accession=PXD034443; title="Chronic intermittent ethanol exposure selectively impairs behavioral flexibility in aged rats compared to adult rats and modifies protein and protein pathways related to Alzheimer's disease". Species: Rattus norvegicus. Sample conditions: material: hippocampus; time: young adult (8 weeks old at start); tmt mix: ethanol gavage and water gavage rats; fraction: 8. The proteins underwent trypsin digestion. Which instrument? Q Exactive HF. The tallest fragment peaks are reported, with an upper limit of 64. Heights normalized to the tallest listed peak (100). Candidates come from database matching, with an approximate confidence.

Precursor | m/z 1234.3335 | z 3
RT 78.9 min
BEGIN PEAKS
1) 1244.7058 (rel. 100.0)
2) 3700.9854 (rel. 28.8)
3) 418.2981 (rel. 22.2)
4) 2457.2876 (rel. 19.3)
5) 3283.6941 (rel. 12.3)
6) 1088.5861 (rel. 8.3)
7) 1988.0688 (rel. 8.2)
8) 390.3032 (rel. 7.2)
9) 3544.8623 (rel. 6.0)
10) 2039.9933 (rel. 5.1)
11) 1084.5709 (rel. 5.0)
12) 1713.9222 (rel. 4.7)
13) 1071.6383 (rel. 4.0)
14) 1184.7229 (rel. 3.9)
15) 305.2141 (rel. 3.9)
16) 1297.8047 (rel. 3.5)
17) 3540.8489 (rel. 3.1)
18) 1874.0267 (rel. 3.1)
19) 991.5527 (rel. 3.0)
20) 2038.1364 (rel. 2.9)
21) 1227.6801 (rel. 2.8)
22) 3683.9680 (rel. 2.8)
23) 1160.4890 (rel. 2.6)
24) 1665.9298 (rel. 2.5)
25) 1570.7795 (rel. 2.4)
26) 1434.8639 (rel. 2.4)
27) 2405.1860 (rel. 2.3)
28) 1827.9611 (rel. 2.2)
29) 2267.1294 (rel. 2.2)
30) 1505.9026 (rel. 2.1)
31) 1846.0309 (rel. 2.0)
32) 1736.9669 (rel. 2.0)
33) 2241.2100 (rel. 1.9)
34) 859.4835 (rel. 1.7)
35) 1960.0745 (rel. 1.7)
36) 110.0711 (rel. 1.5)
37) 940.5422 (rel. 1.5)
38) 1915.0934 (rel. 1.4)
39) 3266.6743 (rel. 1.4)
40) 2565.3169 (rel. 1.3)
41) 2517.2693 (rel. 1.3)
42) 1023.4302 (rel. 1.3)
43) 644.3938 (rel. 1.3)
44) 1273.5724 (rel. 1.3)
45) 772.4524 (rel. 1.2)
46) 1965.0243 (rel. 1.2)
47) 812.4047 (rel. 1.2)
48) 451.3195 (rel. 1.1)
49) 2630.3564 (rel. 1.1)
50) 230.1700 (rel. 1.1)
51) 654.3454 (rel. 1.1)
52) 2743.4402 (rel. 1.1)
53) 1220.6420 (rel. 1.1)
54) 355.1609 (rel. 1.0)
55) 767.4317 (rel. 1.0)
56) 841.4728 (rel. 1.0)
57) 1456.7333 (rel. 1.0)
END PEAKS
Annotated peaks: 451.3195 [y_1 +K[TMTpro]], 991.5527 [y_5], 1244.7058 [y_7 +PR], 1713.9222 [y_12], 1827.9611 [y_13 +N], 1965.0243 [y_14 +H], 2267.1294 [y_17 +AC[Carbamidomethyl]A], 2517.2693 [y_19 +LH], 2630.3564 [y_20 +L], 2743.4402 [y_21 +L], 3283.6941 [y_26], 418.2981 [b_1 +[TMTpro]-I], 644.3938 [b_3 +PE], 772.4524 [b_4 +Q], 859.4835 [b_5 +S], 1071.6383 [b_7 +VL], 1184.7229 [b_8 +L], 1297.8047 [b_9 +L], 1434.8639 [b_10 +H], 1505.9026 [b_11 +A], 1665.9298 [b_12 +C[Carbamidomethyl]], 1736.9669 [b_13 +A], 1874.0267 [b_14 +H], 1988.0688 [b_15 +N], 2457.2876 [b_20], 1227.6801 [y_7-NH3], 3266.6743 [y_26-NH3], 841.4728 [b_5-H2O], 940.5422 [b_6-H2O], 1220.6420 [b_20-NH3²⁺], 390.3032 [a_1], 1846.0309 [a_14], 1960.0745 [a_15], 3700.9854 [parent], 355.1609 [int(PEQ)], 654.3454 [int(PEQSVL)], 110.0711 [imm. H], 305.2141 [tag ion]
Best hit: [TMTpro]-IPEQSVLLLHAC[Carbamidomethyl]AHNPTGVDPRPEQWK[TMTpro] (prob. 0.99)
Elemental formula: C153[13C]14H264N42[15N]4O46S
Theoretical neutral mass: 3699.9805 Da
Error: -0.5 ppm
Explained intensity: 83%
Backbone bonds with an ion: 17 of 26
Protein match: Aspartate aminotransferase, mitochondrial (Got2, P00507)
Neutral mass: 3699.979 Da
Residues whose order the peaks leave open: P2-E3, P16-D20, P21-R22, P23-W26